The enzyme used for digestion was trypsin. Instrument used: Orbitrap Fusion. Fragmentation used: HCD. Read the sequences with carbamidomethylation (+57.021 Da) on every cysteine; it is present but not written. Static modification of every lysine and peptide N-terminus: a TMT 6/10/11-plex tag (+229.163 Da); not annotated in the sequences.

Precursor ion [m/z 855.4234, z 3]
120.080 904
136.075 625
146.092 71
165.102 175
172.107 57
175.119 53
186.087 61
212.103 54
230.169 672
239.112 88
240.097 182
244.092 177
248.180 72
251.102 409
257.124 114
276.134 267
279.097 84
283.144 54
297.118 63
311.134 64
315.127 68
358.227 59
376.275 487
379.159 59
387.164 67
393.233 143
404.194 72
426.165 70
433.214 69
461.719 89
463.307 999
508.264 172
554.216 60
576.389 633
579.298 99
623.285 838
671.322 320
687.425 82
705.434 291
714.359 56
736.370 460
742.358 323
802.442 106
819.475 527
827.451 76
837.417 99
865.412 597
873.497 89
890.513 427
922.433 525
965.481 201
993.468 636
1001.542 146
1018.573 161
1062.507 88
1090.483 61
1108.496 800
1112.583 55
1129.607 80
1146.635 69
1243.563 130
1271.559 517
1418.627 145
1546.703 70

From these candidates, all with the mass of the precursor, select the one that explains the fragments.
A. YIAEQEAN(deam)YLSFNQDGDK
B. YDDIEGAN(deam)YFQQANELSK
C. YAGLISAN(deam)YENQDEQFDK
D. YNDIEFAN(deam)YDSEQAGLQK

Option B.

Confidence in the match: secure
Marked peaks: 376.275 [y1], 463.307 [y2], 576.389 [y3], 705.434 [y4], 819.475 [y5], 890.513 [y6], 1018.573 [y7], 1146.635 [y8], 393.233 [b1], 508.264 [b2], 623.285 [b3], 736.370 [b4], 865.412 [b5], 922.433 [b6], 993.468 [b7], 1108.496 [b8], 1271.559 [b9], 1418.627 [b10], 687.425 [y4-H2O], 802.442 [y5-NH3], 1001.542 [y7-NH3], 1129.607 [y8-NH3], 1090.483 [b8-H2O], 837.417 [a5], 965.481 [a7], 1243.563 [a9], 186.087 [internal-AN], 244.092 [internal-NE], 251.102 [internal-N(deam)Y-CO], 257.124 [internal-QQ], 276.134 [internal-FQ], 279.097 [internal-N(deam)Y], 297.118 [internal-ANE-H2O], 315.127 [internal-ANE], 404.194 [internal-FQQ], 426.165 [internal-N(deam)YF], 120.080 [imm. F], 136.075 [imm. Y], 230.169 [tag ion]